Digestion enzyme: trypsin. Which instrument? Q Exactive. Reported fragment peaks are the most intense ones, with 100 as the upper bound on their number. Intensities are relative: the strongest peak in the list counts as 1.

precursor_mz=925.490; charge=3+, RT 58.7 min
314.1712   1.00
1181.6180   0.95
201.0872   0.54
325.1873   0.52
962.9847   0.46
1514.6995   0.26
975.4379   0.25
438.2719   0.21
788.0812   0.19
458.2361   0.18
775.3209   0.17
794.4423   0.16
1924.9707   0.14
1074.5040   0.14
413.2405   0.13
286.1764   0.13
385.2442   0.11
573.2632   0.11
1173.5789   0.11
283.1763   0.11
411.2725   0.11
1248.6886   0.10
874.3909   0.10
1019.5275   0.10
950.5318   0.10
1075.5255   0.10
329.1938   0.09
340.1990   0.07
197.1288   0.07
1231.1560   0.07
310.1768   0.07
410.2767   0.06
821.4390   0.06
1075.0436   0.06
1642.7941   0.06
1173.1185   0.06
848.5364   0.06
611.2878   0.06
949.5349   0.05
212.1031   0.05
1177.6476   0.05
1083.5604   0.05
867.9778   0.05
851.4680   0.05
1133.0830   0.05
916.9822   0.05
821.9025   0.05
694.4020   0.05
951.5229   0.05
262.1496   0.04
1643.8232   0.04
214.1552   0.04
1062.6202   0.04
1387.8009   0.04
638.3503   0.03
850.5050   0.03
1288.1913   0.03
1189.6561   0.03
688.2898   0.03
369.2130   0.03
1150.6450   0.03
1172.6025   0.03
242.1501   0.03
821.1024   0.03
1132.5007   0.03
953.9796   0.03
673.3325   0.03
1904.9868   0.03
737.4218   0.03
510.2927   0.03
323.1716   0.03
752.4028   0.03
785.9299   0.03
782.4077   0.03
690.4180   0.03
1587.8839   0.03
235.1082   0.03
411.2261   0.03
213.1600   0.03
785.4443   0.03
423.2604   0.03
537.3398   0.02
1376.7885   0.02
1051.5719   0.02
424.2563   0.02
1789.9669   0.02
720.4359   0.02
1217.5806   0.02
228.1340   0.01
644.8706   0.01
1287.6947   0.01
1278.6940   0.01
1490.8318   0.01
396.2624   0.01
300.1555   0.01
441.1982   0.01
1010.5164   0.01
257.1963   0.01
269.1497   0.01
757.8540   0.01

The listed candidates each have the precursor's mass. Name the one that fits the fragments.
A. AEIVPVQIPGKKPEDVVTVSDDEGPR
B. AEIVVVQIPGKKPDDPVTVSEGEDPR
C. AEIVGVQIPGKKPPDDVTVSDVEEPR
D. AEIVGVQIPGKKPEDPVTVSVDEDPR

AEIVPVQIPGKKPEDVVTVSDDEGPR, candidate A. Matched b and y ions stand at 27 for A, 7 for B, 6 for C and 6 for D.

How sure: 0.99
Fragment matches:
ion	m/z
internal VP	197.1288
b2	201.0872
internal IV	213.1600
internal QI-CO	214.1552
internal VQ	228.1340
internal QI	242.1501
internal KK	257.1963
internal PGK	283.1763
a3	286.1764
b3	314.1712
internal PVQ	325.1873
y3	329.1938
a4	385.2442
internal IPGK	396.2624
internal PGKK	411.2725
b4	413.2405
internal VPVQ	424.2563
internal PVQI	438.2719
internal PEDV	441.1982
y4	458.2361
b5	510.2927
y5	573.2632
y6	688.2898
b7	737.4218
y14^2	757.8540
y7	775.3209
y23^3	821.1024
y23^3 isotope	821.4390
y15^2	821.9025
b8	850.5050
y8	874.3909
y18-H2O^2	953.9796
y18^2	962.9847
y9	975.4379
y19-H2O^2	1010.5164
y19^2	1019.5275
y10	1074.5040
y20-NH3^2	1075.0436
y20^2	1083.5604
y21^2	1133.0830
y22-H2O^2	1172.6025
y11	1173.5789
y22^2	1181.6180
y23^2	1231.1560
y24-H2O^2	1278.6940
y24^2	1287.6947
y24^2 isotope	1288.1913
y14	1514.6995
y15	1642.7941
y18	1924.9707
Likely co-fragmented peptide: DFPNKADLGTTGPIIYK (2+), giving y2 310.1768, y3 423.2604, b6 673.3325, y6 690.4180, y9 949.5349, y10 1062.6202, y11 1177.6476, b12 1217.5806, y12 1248.6886, y13 1376.7885, y14 1490.8318, y15 1587.8839